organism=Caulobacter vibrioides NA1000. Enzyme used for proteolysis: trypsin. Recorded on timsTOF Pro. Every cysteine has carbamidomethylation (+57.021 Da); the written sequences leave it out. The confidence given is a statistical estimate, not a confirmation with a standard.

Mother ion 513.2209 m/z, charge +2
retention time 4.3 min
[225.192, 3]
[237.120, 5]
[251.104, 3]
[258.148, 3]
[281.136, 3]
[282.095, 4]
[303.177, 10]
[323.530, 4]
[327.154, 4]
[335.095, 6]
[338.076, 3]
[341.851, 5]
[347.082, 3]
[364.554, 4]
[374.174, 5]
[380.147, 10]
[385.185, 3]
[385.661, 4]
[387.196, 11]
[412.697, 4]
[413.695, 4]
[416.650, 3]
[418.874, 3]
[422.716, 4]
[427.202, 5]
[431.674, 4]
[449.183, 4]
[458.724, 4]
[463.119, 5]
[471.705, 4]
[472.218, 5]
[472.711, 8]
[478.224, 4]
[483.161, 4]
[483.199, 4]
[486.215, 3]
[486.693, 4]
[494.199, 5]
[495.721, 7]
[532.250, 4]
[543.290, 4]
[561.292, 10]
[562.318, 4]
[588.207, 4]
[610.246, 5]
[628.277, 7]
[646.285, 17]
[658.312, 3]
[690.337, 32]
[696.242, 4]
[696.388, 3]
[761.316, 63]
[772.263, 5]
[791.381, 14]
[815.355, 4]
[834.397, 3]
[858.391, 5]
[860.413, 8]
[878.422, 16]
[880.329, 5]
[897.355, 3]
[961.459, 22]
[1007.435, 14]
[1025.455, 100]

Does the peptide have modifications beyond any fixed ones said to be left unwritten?
No, none.

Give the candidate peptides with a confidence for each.
TYDNNDQR (highly likely, 90%)

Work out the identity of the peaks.
303.177 = y2; 532.250 = y4; 646.285 = y5; 761.316 = y6; 380.147 = b3; 628.277 = y5-H2O; 237.120 = a2